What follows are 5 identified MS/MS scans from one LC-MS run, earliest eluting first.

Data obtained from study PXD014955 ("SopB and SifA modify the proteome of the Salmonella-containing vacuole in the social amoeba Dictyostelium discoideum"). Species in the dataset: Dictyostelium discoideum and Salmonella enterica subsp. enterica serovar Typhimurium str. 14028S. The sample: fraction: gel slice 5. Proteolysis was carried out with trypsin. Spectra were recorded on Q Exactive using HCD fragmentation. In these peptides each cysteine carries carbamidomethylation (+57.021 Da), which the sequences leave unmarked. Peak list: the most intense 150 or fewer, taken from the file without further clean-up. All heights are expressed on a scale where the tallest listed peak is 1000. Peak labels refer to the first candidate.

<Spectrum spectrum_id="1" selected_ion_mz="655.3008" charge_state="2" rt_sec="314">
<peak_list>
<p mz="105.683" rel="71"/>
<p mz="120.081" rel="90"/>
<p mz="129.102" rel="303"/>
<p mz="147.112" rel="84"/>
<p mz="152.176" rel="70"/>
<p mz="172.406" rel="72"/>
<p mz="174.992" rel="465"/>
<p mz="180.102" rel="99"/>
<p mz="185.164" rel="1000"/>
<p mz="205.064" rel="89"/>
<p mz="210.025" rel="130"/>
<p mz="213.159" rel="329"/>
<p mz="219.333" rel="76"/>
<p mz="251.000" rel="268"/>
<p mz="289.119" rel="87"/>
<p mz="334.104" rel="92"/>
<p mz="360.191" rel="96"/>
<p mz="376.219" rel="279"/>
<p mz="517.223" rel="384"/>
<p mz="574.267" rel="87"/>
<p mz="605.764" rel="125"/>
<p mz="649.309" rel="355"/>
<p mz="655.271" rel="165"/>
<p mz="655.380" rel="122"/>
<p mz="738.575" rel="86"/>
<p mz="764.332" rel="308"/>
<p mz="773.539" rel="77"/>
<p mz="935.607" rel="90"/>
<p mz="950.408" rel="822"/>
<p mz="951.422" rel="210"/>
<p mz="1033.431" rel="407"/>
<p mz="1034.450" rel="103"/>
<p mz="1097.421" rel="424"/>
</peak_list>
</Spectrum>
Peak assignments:
147.112: y(1) +K
376.219: y(4) +TGA
649.309: y(7) +GTD
764.332: y(8) +D
950.408: y(10) +GE
1097.421: y(11) +M[Oxidation]
605.764: y(12)²⁺ +I
213.159: b(2) +VI
360.191: b(3) +M[Oxidation]
129.102: y(1)-H2O
1033.431: y(11)-CH4SO
185.164: a(2)
205.064: M[Oxidation]G internal
334.104: M[Oxidation]GE internal
ID: VIM[Oxidation]GEDGTDTGAK
Chance of being right: 0.99
Next best: none found
Molecular formula: C52H88N14O23S
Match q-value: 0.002
Observed mass: 1308.587 Da
Residues whose order the peaks leave open: G4-E5, G7-D9, T10-A12

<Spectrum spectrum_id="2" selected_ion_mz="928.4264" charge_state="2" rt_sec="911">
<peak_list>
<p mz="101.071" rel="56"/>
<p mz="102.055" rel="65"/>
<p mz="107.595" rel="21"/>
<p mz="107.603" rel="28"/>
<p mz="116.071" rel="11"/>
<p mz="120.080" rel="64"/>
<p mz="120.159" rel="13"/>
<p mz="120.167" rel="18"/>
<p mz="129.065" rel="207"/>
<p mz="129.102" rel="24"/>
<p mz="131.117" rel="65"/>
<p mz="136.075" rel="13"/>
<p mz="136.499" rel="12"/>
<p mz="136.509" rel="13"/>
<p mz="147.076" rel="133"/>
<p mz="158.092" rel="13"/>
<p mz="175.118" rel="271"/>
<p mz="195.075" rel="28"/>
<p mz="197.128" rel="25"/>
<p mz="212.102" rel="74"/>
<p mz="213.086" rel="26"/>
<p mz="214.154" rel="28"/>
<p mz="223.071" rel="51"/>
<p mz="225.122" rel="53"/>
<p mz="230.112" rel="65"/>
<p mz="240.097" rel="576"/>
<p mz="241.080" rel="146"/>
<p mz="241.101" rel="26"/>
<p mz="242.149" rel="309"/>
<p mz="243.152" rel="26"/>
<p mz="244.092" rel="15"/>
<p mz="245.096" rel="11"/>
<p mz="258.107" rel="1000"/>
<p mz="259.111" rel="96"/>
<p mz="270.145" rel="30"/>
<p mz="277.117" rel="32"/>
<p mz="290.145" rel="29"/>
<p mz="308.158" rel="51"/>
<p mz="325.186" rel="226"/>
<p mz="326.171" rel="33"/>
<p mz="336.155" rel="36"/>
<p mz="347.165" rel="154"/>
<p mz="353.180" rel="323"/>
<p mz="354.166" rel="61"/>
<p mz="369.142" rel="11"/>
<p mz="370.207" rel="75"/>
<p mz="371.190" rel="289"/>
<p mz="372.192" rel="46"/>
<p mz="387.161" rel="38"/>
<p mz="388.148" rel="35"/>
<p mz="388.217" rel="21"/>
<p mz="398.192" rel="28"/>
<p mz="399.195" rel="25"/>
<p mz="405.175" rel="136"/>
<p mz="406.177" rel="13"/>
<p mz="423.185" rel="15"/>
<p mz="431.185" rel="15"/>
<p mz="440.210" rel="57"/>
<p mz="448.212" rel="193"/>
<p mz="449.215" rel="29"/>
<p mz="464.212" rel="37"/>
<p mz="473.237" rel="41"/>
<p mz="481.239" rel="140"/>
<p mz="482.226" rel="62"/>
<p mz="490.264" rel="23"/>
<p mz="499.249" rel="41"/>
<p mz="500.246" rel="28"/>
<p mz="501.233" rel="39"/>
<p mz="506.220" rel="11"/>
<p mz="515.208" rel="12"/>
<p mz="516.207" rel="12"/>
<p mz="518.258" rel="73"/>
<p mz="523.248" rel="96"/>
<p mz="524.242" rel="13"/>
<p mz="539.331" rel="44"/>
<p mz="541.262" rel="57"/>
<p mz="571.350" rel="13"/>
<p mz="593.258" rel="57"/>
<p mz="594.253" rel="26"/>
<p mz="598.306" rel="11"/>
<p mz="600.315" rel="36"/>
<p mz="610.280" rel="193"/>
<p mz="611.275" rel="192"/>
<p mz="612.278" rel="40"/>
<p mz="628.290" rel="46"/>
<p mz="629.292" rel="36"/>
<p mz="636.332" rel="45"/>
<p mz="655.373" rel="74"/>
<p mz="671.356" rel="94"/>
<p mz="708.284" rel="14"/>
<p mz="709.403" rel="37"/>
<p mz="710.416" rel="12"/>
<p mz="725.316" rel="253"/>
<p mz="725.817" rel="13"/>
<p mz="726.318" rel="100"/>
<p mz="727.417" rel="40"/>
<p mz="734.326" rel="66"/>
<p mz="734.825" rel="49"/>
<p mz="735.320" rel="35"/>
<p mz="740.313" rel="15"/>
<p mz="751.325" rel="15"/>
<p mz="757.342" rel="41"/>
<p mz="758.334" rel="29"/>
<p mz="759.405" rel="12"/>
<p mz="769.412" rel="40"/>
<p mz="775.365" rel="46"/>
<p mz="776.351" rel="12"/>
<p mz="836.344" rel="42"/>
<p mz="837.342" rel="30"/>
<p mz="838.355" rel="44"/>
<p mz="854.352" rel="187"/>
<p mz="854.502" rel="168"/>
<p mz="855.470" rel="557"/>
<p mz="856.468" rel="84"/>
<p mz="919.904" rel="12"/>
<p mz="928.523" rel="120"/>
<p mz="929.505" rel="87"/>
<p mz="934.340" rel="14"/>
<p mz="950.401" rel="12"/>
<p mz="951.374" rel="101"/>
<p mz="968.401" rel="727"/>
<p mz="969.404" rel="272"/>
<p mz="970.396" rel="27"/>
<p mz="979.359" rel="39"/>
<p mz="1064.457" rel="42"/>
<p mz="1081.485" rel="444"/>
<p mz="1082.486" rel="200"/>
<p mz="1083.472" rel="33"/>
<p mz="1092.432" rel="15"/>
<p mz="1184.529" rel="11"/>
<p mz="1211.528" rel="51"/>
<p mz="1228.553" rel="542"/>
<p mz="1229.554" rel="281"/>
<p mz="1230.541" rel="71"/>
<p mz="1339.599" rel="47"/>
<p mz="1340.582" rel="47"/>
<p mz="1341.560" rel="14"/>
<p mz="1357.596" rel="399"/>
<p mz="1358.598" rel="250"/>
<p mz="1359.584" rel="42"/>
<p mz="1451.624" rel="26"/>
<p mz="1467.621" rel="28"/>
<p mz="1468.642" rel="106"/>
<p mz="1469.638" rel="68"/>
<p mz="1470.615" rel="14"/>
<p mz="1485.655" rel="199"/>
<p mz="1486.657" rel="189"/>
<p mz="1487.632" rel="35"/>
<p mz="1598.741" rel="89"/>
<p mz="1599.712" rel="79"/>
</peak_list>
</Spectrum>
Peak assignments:
175.118: y(1) +R
290.145: y(2) +D
347.165: y(3) +G
448.212: y(4) +T
611.275: y(5) +Y
725.316: y(6) +N
854.352: y(7) +E
968.401: y(8) +N
1081.485: y(9) +I
1228.553: y(10) +F
1357.596: y(11) +E
1485.655: y(12) +Q
1598.741: y(13) +I
258.107: b(2) +EQ
371.190: b(3) +I
499.249: b(4) +Q
628.290: b(5) +E
775.365: b(6) +F
158.092: y(1)-NH3
431.185: y(4)-NH3
594.253: y(5)-NH3
708.284: y(6)-NH3
836.344: y(7)-H2O
951.374: y(8)-NH3
1064.457: y(9)-NH3
1211.528: y(10)-NH3
734.326: y(12)-H2O²⁺
240.097: b(2)-H2O
241.080: b(2)-NH3
353.180: b(3)-H2O
354.166: b(3)-NH3
481.239: b(4)-H2O
482.226: b(4)-NH3
610.280: b(5)-H2O
757.342: b(6)-H2O
758.334: b(6)-NH3
102.055: a(1)
230.112: a(2)
919.904: prec-NH3²⁺
214.154: QI-CO internal
242.149: QI internal
244.092: NE internal
277.117: EF internal
370.207: QIQ internal
387.161: QEF-H2O internal
405.175: QEF internal
518.258: IQEF internal
101.071: imm(Q)
120.080: imm(F)
136.075: imm(Y)
241.101: b(2)-H2O M+1
243.152: QI internal M+1
259.111: b(2) M+1
372.192: b(3) M+1
406.177: QEF internal M+1
449.215: y(4) M+1
612.278: y(5) M+1
629.292: b(5) M+1
726.318: y(6) M+1
734.825: y(12)-H2O²⁺ M+1
837.342: y(7)-H2O M+1
969.404: y(8) M+1
1082.486: y(9) M+1
1229.554: y(10) M+1
1358.598: y(11) M+1
1486.657: y(12) M+1
ID: EQIQEFINENYTGDR
Chance of being right: 0.99
Next best: none found
Molecular formula: C79H118N22O30
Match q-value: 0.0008
Observed mass: 1854.838 Da
Residues whose order the peaks leave open: E1-Q2

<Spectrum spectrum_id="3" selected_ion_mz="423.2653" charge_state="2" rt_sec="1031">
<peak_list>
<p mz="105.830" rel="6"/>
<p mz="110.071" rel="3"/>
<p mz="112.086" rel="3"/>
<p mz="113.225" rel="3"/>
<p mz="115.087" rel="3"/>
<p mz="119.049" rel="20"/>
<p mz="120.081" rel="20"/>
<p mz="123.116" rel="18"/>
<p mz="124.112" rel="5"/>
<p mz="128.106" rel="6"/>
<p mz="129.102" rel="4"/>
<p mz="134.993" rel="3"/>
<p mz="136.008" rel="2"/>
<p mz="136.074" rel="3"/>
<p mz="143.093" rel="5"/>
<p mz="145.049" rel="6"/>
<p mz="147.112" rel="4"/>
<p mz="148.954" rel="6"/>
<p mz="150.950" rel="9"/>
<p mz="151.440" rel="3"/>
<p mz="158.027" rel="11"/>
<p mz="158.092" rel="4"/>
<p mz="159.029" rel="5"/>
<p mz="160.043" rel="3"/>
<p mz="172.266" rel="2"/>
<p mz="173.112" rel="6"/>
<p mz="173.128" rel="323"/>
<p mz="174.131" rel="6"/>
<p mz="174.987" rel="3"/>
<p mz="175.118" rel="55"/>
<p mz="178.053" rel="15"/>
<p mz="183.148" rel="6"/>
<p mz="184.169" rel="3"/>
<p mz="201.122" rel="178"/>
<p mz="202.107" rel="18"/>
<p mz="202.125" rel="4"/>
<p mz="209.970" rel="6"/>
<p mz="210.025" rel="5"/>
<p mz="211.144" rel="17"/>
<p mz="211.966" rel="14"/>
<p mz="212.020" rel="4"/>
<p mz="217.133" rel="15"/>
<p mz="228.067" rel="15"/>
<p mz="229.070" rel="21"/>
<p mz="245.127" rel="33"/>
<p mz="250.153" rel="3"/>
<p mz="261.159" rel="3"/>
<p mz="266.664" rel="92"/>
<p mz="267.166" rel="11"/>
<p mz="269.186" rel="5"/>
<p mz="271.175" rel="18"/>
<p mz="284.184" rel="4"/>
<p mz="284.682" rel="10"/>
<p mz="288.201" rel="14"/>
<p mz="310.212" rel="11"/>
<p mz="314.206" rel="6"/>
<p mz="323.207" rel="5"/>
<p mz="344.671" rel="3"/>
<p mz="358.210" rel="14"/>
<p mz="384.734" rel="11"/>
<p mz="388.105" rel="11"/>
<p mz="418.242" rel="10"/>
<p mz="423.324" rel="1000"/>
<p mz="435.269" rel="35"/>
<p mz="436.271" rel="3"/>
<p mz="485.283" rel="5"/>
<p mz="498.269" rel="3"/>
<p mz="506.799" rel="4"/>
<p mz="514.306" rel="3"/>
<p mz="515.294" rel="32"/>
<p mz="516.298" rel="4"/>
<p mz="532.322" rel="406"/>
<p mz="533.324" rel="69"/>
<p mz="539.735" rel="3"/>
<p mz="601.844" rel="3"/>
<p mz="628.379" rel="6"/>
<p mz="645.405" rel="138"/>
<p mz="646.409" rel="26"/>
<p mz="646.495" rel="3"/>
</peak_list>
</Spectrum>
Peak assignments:
175.118: y(1) +R
288.201: y(2) +L
435.269: y(3) +F
532.322: y(4) +P
266.664: y(4)²⁺
645.405: y(5) +I
323.207: y(5)²⁺
201.122: b(2) +SI
314.206: b(3) +I
158.092: y(1)-NH3
271.175: y(2)-NH3
418.242: y(3)-NH3
515.294: y(4)-NH3
628.379: y(5)-NH3
173.128: a(2)
183.148: IP-CO internal
211.144: IP internal
217.133: PF-CO internal
245.127: PF internal
261.159: FL internal
358.210: IPF internal
112.086: imm(R-NH3)
120.081: imm(F)
174.131: a(2) M+1
202.125: b(2) M+1
267.166: y(4)²⁺ M+1
436.271: y(3) M+1
516.298: y(4)-NH3 M+1
533.324: y(4) M+1
646.409: y(5) M+1
ID: SIIPFLR
Chance of being right: 0.90
Next best: none found
Molecular formula: C41H68N10O9
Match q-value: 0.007
Observed mass: 844.516 Da
Residues whose order the peaks leave open: S1-I2

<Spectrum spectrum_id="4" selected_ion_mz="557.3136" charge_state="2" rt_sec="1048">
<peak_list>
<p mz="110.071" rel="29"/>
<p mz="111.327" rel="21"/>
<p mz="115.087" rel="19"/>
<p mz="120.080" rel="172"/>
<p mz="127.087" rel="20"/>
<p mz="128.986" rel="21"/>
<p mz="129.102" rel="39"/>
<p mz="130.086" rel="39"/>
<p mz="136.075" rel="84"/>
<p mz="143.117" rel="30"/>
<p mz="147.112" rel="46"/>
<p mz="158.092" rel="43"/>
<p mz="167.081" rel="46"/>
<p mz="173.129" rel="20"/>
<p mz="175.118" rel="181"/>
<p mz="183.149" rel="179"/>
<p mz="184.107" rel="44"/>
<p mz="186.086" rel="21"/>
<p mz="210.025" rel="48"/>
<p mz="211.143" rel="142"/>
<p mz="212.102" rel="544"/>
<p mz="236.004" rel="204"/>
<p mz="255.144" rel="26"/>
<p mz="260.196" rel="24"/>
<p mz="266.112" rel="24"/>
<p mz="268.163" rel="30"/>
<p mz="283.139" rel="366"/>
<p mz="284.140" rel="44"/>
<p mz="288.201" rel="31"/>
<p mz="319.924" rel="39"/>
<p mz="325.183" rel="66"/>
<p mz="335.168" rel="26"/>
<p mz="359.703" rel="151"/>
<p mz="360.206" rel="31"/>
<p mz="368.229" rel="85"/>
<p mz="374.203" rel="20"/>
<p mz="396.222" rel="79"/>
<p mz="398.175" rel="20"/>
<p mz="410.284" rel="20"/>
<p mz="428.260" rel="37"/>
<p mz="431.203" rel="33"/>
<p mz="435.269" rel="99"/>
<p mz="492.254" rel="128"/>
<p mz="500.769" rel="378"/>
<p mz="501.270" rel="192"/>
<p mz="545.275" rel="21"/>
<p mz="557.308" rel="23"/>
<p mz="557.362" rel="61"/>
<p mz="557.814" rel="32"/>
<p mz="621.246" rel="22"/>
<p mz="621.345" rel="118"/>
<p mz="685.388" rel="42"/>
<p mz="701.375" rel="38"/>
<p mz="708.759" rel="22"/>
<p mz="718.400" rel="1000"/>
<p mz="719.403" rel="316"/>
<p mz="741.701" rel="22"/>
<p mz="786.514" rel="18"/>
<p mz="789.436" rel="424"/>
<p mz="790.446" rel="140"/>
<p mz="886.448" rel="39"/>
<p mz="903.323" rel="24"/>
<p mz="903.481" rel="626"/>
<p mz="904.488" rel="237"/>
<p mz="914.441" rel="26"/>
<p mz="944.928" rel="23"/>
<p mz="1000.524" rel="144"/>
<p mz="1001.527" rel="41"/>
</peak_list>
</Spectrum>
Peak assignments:
175.118: y(1) +R
288.201: y(2) +I
435.269: y(3) +F
621.345: y(4) +W
718.400: y(5) +P
359.703: y(5)²⁺
789.436: y(6) +A
903.481: y(7) +N
1000.524: y(8) +P
500.769: y(8)²⁺
211.143: b(2) +LP
325.183: b(3) +N
396.222: b(4) +A
158.092: y(1)-NH3
701.375: y(5)-NH3
886.448: y(7)-NH3
492.254: y(8)-NH3²⁺
183.149: a(2)
368.229: a(4)
557.308: prec²⁺
184.107: PN-CO internal
186.086: NA internal
212.102: PN internal
283.139: PNA internal
284.140: PW internal
431.203: PWF internal
120.080: imm(F)
360.206: y(5)²⁺ M+1
501.270: y(8)²⁺ M+1
557.814: prec²⁺ M+1
719.403: y(5) M+1
790.446: y(6) M+1
904.488: y(7) M+1
1001.527: y(8) M+1
ID: LPNAPWFIR
Chance of being right: 0.99
Next best: none found
Molecular formula: C55H80N14O11
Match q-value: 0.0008
Observed mass: 1112.613 Da
Residues whose order the peaks leave open: none

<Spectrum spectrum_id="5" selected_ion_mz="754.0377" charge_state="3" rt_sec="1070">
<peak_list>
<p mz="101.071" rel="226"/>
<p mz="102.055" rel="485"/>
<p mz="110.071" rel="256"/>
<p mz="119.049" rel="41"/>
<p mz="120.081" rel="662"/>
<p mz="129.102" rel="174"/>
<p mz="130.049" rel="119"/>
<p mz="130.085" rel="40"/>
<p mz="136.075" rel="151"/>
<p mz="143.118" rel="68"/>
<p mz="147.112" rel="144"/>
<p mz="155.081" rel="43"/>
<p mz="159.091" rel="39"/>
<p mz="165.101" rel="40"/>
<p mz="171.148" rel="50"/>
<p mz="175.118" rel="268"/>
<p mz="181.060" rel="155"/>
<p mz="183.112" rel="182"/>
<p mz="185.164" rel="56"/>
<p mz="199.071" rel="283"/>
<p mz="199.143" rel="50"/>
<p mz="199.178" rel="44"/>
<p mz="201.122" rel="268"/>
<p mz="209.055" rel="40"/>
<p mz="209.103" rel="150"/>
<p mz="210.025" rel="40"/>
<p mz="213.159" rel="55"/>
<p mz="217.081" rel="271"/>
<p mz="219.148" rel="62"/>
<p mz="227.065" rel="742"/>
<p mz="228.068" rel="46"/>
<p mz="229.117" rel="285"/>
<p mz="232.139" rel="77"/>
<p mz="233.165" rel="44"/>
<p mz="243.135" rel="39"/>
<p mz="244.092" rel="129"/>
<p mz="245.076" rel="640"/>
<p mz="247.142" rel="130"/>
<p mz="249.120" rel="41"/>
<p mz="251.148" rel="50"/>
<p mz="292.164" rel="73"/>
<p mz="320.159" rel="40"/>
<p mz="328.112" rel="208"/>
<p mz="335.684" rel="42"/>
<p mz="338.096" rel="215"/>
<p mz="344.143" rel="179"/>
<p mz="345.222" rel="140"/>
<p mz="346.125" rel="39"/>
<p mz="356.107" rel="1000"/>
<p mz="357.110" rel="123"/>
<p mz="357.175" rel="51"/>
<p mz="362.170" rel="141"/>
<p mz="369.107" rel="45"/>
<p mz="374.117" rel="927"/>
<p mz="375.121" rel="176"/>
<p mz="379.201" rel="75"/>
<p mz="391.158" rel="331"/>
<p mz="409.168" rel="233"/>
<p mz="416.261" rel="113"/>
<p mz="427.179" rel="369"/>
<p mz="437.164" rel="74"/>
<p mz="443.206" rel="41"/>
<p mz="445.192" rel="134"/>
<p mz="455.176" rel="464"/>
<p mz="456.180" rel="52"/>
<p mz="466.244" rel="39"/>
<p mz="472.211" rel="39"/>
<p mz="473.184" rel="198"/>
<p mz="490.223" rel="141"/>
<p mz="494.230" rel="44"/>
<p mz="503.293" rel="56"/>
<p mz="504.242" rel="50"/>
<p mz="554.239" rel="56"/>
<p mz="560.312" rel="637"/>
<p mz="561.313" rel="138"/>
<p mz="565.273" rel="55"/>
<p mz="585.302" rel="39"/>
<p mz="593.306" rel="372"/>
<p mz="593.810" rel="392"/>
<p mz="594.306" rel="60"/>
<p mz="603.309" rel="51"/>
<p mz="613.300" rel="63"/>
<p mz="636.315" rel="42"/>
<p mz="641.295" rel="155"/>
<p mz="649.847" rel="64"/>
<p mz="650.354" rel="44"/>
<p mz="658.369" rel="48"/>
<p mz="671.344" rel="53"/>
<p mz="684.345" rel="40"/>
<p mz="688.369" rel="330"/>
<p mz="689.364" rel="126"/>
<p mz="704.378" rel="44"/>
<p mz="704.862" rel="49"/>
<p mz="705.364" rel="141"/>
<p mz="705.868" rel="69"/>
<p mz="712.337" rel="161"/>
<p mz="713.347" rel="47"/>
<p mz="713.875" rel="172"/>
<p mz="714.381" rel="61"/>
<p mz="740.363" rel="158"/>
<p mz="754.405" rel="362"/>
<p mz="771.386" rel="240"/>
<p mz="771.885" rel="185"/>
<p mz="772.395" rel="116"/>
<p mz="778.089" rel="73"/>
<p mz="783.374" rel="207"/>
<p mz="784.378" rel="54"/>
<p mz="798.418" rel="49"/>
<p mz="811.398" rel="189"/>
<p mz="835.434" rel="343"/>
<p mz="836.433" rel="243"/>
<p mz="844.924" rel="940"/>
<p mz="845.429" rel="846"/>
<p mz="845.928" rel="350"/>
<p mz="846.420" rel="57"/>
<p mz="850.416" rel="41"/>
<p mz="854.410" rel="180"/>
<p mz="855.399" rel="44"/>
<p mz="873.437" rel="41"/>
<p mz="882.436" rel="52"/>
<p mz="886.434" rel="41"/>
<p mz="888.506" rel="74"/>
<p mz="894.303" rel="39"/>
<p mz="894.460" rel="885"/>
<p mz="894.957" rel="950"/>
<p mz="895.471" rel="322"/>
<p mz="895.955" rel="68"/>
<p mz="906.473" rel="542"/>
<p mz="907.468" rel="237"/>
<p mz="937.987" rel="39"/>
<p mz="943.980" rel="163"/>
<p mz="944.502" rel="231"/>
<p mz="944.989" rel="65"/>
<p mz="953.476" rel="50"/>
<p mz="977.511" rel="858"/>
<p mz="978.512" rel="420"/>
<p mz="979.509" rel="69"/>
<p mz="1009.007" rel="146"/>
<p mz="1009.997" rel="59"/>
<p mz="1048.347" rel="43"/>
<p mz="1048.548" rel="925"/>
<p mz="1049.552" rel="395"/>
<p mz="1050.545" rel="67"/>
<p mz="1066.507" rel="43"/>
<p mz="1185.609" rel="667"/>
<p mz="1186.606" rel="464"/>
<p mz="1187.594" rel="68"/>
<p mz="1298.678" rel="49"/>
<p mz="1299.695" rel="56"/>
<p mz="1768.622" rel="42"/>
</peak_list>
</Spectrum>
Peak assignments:
175.118: y(1) +R
232.139: y(2) +G
345.222: y(3) +L
416.261: y(4) +A
503.293: y(5) +S
560.312: y(6) +G
688.369: y(7) +Q
835.434: y(8) +F
906.473: y(9) +A
977.511: y(10) +A
1048.548: y(11) +A
1185.609: y(12) +H
593.306: y(12)²⁺
1298.678: y(13) +L
649.847: y(13)²⁺
713.875: y(14)²⁺ +Q
771.386: y(15)²⁺ +D
844.924: y(16)²⁺ +F
894.460: y(17)²⁺ +V
245.076: b(2) +ED
374.117: b(3) +E
473.184: b(4) +V
671.344: y(7)-NH3
335.684: y(7)-H2O²⁺
705.364: y(14)-NH3²⁺
227.065: b(2)-H2O
356.107: b(3)-H2O
455.176: b(4)-H2O
554.239: b(5)-H2O
102.055: a(1)
217.081: a(2)
346.125: a(3)
445.192: a(4)
171.148: VV-CO internal
199.143: VV internal
201.122: EV-CO internal
209.103: HA internal
219.148: VF-CO internal
229.117: EV internal
244.092: DQ internal
247.142: VF internal
251.148: LH internal
344.143: DEV internal
357.175: DQL internal
362.170: VFD internal
391.158: FDQ internal
490.223: VFDQ internal
494.230: DQLH internal
504.242: FDQL internal
101.071: imm(Q)
110.071: imm(H)
120.081: imm(F)
228.068: b(2)-H2O M+1
357.110: b(3)-H2O M+1
375.121: b(3) M+1
456.180: b(4)-H2O M+1
561.313: y(6) M+1
593.810: y(12)²⁺ M+1
594.306: y(12)²⁺ M+2
650.354: y(13)²⁺ M+1
705.868: y(14)-NH3²⁺ M+1
714.381: y(14)²⁺ M+1
771.885: y(15)²⁺ M+1
836.433: y(8) M+1
845.429: y(16)²⁺ M+1
845.928: y(16)²⁺ M+2
894.957: y(17)²⁺ M+1
907.468: y(9) M+1
978.512: y(10) M+1
979.509: y(10) M+2
1049.552: y(11) M+1
1186.606: y(12) M+1
ID: EDEVVFDQLHAAAFQGSALGR
Chance of being right: 0.99
Next best: none found
Molecular formula: C99H150N28O33
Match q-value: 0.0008
Observed mass: 2259.091 Da
Residues whose order the peaks leave open: E1-D2